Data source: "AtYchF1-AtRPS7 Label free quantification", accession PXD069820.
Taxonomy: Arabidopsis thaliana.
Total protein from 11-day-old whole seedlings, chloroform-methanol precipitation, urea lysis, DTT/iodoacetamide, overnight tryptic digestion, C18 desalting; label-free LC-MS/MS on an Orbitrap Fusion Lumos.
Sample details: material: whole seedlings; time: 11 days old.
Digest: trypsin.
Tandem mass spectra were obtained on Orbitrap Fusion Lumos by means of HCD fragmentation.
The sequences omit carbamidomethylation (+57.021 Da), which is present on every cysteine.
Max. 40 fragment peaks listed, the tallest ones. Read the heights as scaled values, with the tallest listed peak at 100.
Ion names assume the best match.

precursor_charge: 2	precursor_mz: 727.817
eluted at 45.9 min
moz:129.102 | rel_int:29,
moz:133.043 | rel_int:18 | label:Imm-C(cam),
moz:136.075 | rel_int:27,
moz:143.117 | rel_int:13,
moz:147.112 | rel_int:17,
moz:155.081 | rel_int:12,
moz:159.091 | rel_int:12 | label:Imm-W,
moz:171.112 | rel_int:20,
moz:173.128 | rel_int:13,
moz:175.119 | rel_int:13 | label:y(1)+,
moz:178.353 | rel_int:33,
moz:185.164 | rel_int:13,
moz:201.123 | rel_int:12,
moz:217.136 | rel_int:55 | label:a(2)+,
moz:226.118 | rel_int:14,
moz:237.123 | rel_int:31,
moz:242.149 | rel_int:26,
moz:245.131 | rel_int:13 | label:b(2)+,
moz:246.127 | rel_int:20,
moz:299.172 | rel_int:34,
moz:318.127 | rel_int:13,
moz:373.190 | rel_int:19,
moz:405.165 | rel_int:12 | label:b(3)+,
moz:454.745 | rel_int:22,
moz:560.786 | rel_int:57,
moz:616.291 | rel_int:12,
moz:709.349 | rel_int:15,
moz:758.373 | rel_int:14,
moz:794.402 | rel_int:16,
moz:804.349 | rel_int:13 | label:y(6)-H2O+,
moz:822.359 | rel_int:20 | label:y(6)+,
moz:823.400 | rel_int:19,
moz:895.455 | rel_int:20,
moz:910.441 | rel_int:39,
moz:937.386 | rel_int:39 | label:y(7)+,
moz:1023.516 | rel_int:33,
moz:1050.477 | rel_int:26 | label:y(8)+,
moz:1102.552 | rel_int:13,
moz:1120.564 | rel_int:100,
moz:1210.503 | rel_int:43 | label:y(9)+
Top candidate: MICIDNSEWMR
Probability correct: 99%
Backbone bonds with an ion: 5 of 10; Neutral mass: 1453.619 Da; Order not shown by the fragments: M1-I2, N6-M10